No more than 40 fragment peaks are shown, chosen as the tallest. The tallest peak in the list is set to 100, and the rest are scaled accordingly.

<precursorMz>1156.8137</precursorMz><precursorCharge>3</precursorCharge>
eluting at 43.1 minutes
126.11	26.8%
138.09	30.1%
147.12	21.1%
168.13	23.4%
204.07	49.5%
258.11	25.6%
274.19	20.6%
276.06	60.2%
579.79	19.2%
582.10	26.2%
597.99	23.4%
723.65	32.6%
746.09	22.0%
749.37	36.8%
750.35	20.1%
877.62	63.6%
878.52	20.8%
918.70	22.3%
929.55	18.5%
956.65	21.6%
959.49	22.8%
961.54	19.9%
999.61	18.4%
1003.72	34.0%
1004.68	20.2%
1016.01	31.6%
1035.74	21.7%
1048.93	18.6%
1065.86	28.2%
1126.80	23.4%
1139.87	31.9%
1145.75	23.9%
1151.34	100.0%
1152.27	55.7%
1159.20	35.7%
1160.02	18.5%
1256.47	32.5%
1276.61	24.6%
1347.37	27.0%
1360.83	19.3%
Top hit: C[+57.0215]N[+0.9840]MGYEYSERGDAVC[+57.0215]TESGWRPLPSC[+57.0215]EEK
How sure: 60%
Also possible: C[+57.0215]NMGYEYSER[+0.9840]GDAVC[+57.0215]TESGWRPLPSC[+57.0215]EEK - 5%; other - 35%
Positional isomers that this scan does not fully resolve.
Precursor neutral mass: 3467.419 Da
Matched peaks (top candidate): y2+ or b2+ = 276.06, b3++ = 204.07, y6+ = 749.37, y17++ = 1003.72, y12++ = 723.65, b2-H2O+ or y2-H2O+ = 258.11, y8+ = 959.49, y15++ = 918.70, y1+ = 147.12, y6+ isotope = 750.35, b23++ = 1360.83

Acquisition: Source organism: Homo sapiens. Conditions of this sample: material: cerebrospinal fluid. Protease: trypsin. Setup: Orbitrap Fusion Lumos, HCD. Fragments were measured at unit resolution, so match them within 0.5 m/z.